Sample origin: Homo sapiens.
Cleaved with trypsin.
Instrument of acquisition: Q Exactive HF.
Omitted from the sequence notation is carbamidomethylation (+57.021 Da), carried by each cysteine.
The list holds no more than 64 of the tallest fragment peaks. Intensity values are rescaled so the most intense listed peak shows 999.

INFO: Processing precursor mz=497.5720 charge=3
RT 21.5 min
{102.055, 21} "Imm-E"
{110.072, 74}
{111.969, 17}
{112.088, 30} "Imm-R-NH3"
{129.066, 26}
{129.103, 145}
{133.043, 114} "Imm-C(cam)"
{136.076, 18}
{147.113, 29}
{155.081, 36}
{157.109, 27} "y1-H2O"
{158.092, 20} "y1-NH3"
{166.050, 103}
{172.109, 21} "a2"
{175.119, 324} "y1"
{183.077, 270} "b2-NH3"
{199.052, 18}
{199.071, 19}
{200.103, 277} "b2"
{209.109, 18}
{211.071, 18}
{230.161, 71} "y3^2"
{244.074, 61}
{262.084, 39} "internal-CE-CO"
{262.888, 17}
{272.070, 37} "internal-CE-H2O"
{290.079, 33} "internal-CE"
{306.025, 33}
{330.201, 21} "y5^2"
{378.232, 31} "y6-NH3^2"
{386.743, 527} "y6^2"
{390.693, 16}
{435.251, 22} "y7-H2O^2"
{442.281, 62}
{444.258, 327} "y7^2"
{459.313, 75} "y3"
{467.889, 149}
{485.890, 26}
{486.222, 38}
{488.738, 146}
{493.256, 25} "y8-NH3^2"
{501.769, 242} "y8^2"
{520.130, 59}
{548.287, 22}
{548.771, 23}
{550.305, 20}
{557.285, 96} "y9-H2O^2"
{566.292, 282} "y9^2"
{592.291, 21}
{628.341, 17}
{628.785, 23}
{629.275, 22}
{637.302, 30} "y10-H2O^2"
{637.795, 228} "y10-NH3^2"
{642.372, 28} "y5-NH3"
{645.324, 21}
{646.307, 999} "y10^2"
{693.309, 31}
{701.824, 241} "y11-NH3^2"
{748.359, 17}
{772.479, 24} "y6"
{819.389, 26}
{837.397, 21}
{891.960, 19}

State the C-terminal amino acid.
Arginine, i.e. R.

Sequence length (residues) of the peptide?
It has 12 residues.

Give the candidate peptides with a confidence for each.
AQCEDDLAEKRR
Match confidence: 0.99